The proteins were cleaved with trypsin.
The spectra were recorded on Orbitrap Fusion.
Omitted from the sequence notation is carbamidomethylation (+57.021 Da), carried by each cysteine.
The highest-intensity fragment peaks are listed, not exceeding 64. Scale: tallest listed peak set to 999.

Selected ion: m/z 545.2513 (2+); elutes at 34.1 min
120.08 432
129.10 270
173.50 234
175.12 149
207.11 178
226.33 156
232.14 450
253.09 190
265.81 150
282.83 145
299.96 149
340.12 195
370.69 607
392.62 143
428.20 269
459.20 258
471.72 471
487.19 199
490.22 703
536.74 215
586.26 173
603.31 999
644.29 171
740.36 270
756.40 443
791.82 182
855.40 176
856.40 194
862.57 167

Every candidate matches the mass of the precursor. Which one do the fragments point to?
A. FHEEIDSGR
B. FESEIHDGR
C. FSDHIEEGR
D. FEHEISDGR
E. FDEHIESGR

Option C: FSDHIEEGR. Matched ions (b and y): 3 for A, 3 for B, 10 for C, 3 for D and 3 for E.

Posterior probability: 0.99
Peaks accounted for:
- y(1), 175.12
- y(2), 232.14
- y(4), 490.22
- y(5), 603.31
- y(6), 740.36
- y(6)²⁺, 370.69
- y(7), 855.40
- y(7)²⁺, 428.20
- y(8)²⁺, 471.72
- b(4), 487.19
- a(2), 207.11
- a(4), 459.20
- p-NH3²⁺, 536.74
- int(DH), 253.09
- imm F, 120.08
- y(7) 13C, 856.40